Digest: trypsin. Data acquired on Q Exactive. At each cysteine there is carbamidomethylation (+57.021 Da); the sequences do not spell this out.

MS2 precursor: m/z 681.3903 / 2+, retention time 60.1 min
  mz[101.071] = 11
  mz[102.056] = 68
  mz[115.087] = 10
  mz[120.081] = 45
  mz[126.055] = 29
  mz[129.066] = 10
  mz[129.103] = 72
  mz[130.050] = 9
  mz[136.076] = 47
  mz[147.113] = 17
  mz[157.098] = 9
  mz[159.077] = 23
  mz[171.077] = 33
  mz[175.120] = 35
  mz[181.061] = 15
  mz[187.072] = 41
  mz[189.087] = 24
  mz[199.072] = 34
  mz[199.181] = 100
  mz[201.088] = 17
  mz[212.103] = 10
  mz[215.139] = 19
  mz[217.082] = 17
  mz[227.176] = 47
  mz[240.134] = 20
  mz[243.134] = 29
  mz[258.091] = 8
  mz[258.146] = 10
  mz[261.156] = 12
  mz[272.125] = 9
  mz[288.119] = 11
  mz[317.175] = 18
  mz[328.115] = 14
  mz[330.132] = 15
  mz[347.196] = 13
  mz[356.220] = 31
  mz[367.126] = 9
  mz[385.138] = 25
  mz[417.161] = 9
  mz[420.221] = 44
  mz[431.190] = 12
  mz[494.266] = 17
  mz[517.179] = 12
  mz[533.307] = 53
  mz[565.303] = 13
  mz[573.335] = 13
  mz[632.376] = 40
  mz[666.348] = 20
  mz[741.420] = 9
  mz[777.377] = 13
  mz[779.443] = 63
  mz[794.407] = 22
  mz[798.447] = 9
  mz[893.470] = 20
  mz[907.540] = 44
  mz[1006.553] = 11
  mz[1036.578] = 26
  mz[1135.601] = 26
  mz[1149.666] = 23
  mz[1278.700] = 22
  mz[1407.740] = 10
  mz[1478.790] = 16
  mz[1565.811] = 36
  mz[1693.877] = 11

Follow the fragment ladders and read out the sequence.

The neutral mass of the precursor (m/z 681.3903, 2+) is 1360.766 Da.

y-ion series, C-terminus onward, starting at 19.018 (water plus a proton):
y1 147.113: +128.095 = K
y3 347.196: +200.083 = a mass that would fit A + E
y4 494.266: +147.070 = F
y5 565.303: +71.037 = A
y6 666.348: +101.045 = T
y7 794.407: +128.059 = Q
y8 893.470: +99.063 = V
y9 1006.553: +113.083 = L/I
y10 1135.601: +129.048 = E
From the last y ion up to MH+: 226.17 = perhaps L/I + L/I

b series read N-terminus first; origin at a proton (1.007):
b2 227.176: +226.169 = perhaps L/I + L/I
b3 356.220: +129.044 = E

What the steps support is [gap 226.169]ELVQTAF[gap 200.083]K; they leave the rest open. Any L could be I.

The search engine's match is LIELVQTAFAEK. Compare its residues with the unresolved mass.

The gap of 226.169 is LI, calculated 226.168.
The gap of 200.083 is AE, calculated 200.080.
Calculated mass 1360.760 Da; observed 1360.766 Da.

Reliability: 99%
Explained peaks: Imm-Q (101.071), Imm-E (102.056), Imm-F (120.081), y1-H2O (129.103), y1 (147.113), a2 (199.181), b2 (227.176), y2-H2O (258.146), y3 (347.196), b3 (356.220), y4 (494.266), y5 (565.303), y6 (666.348), y7-NH3 (777.377), y7 (794.407), y8 (893.470), y9 (1006.553), y10 (1135.601)
Further peaks fit a co-eluting peptide: ESEGASAEELEKFVIGTSR (3+, m/z 680.34): y1 (175.120), b2 (217.082), y4 (420.221), y5 (533.307), y6 (632.376), y7 (779.443), y8 (907.540), y9 (1036.578), y10 (1149.666), y13 (1478.790), y16 (1693.877)